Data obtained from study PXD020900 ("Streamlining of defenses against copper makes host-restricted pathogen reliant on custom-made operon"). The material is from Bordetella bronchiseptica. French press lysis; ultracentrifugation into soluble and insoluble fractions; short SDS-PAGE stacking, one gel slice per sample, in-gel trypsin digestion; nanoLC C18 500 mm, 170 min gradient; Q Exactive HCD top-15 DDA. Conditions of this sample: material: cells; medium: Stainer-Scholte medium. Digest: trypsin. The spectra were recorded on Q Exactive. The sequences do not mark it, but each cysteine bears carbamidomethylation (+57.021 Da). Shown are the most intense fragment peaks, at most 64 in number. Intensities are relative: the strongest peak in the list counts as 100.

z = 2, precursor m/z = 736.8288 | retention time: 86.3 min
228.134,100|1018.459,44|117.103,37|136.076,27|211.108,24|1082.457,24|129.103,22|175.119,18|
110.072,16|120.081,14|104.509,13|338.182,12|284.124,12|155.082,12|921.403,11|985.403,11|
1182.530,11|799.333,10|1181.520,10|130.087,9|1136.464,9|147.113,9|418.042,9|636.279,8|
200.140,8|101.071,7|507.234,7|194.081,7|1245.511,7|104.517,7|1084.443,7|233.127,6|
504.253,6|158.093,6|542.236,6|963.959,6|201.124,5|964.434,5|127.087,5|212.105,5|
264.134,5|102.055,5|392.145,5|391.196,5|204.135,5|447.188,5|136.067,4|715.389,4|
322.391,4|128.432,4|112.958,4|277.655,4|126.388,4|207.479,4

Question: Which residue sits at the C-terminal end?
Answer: Arginine (R)

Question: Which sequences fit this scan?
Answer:
  VQYPGEYEAM[Oxidation]NR (0.99)

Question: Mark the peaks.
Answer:
imm. Q	101.071
imm. E	102.055
PG-CO internal	127.087
imm. Y	136.076
PG internal	155.082
y1-NH3	158.093
y1	175.119
a2	200.140
b2-NH3	211.108
b2	228.134
PGE internal	284.124
b3	391.196
YPGE internal	447.188
y4	507.234
y5	636.279
y6	799.333
y8-CH4SO	921.403
y8	985.403
y9-CH4SO	1018.459
y9	1082.457
y10-CH4SO	1181.520
y10-CH4SO M+1	1182.530
y10	1245.511

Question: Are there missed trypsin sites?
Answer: No.